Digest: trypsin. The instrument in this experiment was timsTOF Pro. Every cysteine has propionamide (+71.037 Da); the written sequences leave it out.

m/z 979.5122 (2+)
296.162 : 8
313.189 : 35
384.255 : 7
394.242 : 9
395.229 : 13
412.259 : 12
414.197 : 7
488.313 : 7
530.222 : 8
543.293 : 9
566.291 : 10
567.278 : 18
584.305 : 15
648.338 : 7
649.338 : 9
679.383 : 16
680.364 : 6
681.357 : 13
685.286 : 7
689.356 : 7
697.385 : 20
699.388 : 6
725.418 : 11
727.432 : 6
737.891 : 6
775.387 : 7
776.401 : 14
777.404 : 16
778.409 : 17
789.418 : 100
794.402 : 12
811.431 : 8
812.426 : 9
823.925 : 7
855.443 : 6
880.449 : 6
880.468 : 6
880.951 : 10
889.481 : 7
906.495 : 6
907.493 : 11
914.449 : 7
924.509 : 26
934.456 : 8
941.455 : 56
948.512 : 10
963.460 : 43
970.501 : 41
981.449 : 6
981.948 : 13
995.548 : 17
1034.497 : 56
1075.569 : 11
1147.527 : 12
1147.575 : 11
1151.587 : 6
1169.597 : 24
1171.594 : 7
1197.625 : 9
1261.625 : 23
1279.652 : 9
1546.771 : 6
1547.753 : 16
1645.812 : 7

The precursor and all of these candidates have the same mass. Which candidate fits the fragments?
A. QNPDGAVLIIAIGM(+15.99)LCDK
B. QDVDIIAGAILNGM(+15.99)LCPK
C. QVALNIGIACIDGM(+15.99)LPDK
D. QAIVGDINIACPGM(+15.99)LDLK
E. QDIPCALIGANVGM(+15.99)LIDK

Option D: QAIVGDINIACPGM(+15.99)LDLK. Matched b and y ions stand at 0 for A, 2 for B, 2 for C, 16 for D and 1 for E.

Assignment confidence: almost certain
Peak identities:
  296.162 b3-NH3
  313.189 b3
  394.242 b4-H2O
  395.229 b4-NH3
  412.259 b4
  488.313 y4
  566.291 b6-H2O
  567.278 b6-NH3
  584.305 b6
  679.383 b7-H2O
  680.364 b7-NH3
  697.385 b7
  725.418 y7-CH4SO
  789.418 y7
  794.402 b8-NH3
  811.431 b8
  906.495 b9-H2O
  907.493 b9-NH3
  924.509 b9
  963.460 y8
  970.501 p-H2O++
  995.548 b10
  1034.497 y9
  1147.575 y10
  1151.587 b11-H2O
  1169.597 b11
  1197.625 y11-CH4SO
  1261.625 y11
  1546.771 y14
  1645.812 y15